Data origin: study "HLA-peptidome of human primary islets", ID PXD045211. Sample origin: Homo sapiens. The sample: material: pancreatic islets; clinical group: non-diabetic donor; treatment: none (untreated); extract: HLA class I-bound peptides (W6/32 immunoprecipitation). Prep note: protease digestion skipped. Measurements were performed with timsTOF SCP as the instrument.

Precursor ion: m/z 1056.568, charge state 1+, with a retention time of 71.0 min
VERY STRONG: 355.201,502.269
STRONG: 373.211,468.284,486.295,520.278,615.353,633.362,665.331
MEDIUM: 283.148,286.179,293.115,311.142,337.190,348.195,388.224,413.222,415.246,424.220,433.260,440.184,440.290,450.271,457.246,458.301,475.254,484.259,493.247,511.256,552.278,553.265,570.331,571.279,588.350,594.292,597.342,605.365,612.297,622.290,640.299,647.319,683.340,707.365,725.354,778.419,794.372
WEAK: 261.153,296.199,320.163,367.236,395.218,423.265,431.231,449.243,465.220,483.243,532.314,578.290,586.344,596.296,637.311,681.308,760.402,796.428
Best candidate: TAISLFYEL 0.99
Calculated monoisotopic mass: 1055.5539 Da | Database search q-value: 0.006 | From protein: Elongation factor 2 (EEF2, P13639) | Location: 73-81 | Species: Homo sapiens
Peaks accounted for:
355.20: b4-H2O
468.28: b5-H2O
373.21: b4
486.30: b5
615.35: b6-H2O
633.36: b6
424.22: LFY internal
440.18: FYE internal
458.30: a5
348.20: SLF internal
605.37: a6
571.28: y4
553.27: y4-H2O
511.26: SLFY internal
778.42: b7-H2O
286.18: b3
796.43: b7